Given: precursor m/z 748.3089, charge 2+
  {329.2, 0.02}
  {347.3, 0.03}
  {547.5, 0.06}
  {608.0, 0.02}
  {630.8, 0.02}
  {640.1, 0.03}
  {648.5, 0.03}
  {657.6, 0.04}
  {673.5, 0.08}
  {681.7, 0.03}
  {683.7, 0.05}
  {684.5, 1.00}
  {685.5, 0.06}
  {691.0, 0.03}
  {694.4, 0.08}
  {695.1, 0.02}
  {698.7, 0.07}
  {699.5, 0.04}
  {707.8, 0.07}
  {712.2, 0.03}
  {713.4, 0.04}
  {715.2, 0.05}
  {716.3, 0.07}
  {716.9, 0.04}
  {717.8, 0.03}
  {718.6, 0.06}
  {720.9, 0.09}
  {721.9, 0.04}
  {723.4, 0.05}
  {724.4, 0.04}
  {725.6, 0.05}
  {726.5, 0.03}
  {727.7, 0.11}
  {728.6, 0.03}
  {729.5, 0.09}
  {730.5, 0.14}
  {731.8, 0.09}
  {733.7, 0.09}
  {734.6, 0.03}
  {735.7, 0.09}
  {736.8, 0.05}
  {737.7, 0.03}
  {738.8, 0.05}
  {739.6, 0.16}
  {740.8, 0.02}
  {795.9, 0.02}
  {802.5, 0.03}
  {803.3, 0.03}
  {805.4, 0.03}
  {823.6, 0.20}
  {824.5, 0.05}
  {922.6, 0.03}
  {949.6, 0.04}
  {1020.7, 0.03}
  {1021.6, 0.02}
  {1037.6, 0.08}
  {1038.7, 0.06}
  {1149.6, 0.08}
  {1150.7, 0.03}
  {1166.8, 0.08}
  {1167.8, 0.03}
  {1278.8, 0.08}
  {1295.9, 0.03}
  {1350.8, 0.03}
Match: AEEEDVEM(+15.99)AEEAK (0.99)
Theoretical neutral mass: 1494.6032 Da; Error: +0.0 ppm; Matched intensity: 27%; Backbone bonds with an ion: 8 of 12; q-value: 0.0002; Protein match: RuvB-like helicase (SELMODRAFT_80930, D8QYN3)
Ion assignments:
  {329.2, 0.02} n/a
  {347.3, 0.03} y3
  {547.5, 0.06} y5
  {608.0, 0.02} n/a
  {630.8, 0.02} n/a
  {640.1, 0.03} n/a
  {648.5, 0.03} y11^2
  {657.6, 0.04} n/a
  {673.5, 0.08} b6
  {681.7, 0.03} n/a
  {683.7, 0.05} n/a
  {684.5, 1.00} n/a
  {685.5, 0.06} n/a
  {691.0, 0.03} n/a
  {694.4, 0.08} y6
  {695.1, 0.02} n/a
  {698.7, 0.07} n/a
  {699.5, 0.04} n/a
  {707.8, 0.07} n/a
  {712.2, 0.03} n/a
  {713.4, 0.04} n/a
  {715.2, 0.05} n/a
  {716.3, 0.07} n/a
  {716.9, 0.04} n/a
  {717.8, 0.03} n/a
  {718.6, 0.06} n/a
  {720.9, 0.09} n/a
  {721.9, 0.04} n/a
  {723.4, 0.05} n/a
  {724.4, 0.04} n/a
  {725.6, 0.05} n/a
  {726.5, 0.03} n/a
  {727.7, 0.11} n/a
  {728.6, 0.03} n/a
  {729.5, 0.09} n/a
  {730.5, 0.14} n/a
  {731.8, 0.09} n/a
  {733.7, 0.09} n/a
  {734.6, 0.03} n/a
  {735.7, 0.09} n/a
  {736.8, 0.05} n/a
  {737.7, 0.03} n/a
  {738.8, 0.05} n/a
  {739.6, 0.16} parent-18^2
  {740.8, 0.02} n/a
  {795.9, 0.02} n/a
  {802.5, 0.03} b7
  {803.3, 0.03} n/a
  {805.4, 0.03} n/a
  {823.6, 0.20} y7
  {824.5, 0.05} y7 M+1
  {922.6, 0.03} y8
  {949.6, 0.04} b8
  {1020.7, 0.03} n/a
  {1021.6, 0.02} n/a
  {1037.6, 0.08} y9
  {1038.7, 0.06} y9 M+1
  {1149.6, 0.08} b10
  {1150.7, 0.03} b10 M+1
  {1166.8, 0.08} y10
  {1167.8, 0.03} y10 M+1
  {1278.8, 0.08} n/a
  {1295.9, 0.03} y11
  {1350.8, 0.03} n/a

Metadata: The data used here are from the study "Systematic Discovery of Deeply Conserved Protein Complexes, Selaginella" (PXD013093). Sample: Selaginella moellendorffii. Recorded for this sample: run type: fraction series; material: green tissue; extract: native protein extract, size exclusion chromatography; fraction: SEC fraction 05. The proteins underwent trypsin digestion. Mass spectrometer: Orbitrap Fusion Lumos. Fragment m/z values are accurate only to about 0.5.